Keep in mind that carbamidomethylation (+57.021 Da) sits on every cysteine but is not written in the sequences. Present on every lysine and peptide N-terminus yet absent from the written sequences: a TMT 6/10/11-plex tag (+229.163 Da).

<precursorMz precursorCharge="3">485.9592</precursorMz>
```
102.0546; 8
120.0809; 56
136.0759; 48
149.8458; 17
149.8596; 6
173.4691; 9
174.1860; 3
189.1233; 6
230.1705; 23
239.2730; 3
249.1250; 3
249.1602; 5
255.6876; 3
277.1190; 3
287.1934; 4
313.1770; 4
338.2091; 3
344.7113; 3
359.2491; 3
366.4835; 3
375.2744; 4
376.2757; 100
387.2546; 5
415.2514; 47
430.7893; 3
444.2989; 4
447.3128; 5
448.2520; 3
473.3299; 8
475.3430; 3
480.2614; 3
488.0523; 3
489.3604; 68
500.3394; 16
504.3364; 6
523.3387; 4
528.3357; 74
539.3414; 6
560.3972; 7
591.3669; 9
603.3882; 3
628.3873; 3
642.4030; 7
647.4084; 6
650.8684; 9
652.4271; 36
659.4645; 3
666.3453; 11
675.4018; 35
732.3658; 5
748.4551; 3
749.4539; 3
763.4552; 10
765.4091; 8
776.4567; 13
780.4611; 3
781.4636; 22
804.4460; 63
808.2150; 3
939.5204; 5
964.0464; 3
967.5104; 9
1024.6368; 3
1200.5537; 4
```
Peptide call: GQLFEYLK (0.99)
Modifications: only the fixed ones
Elemental formula: C64[13C]8H112N12[15N]2O17
Precursor error: +1.3 ppm
Bonds covered: 7 of 7
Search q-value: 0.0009
From protein: Nop domain-containing protein (CHLRE_10g441400v5, A0A2K3DAI9)
Taxon: Chlamydomonas reinhardtii
Peaks accounted for:
y1 376.2757
y2 489.3604
y3 652.4271
y4 781.4636
b1 287.1934
b2 415.2514
b3 528.3357
b4 675.4018
b5 804.4460
b6 967.5104
y1-17 359.2491
y4-18 763.4552
a2 387.2546
a3 500.3394
a4 647.4084
a5 776.4567
a6 939.5204
int FE-28 249.1250
int FE 277.1190
Imm-E 102.0546
Imm-F 120.0809
Imm-Y 136.0759
cleaved tag 230.1705

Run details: This sample is of Chlamydomonas reinhardtii origin. Recorded for this sample: material: extracellular vesicles from culture medium. The sample was digested using trypsin. Instrument and fragmentation method: Orbitrap Fusion, HCD.